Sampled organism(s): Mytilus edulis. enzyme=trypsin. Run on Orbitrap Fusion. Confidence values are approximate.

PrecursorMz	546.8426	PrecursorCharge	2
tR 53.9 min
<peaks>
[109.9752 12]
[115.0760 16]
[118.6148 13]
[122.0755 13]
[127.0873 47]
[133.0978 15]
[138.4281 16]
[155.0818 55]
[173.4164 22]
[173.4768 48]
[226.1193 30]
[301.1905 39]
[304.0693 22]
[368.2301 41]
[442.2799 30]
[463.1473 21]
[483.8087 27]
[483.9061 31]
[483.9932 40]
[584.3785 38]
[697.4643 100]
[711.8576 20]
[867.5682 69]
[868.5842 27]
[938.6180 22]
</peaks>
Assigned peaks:
127.0873 a(2)
155.0818 b(2)
226.1193 b(3)
301.1905 y(3)
584.3785 y(6)
697.4643 y(7)
867.5682 y(9)
Sequence: GPAGIIGLIGPK
Match probability: 0.90
Chemical formula: C51H89N13O13 | Calculated monoisotopic mass: 1091.6703 Da | Precursor mass error: +0.3 ppm | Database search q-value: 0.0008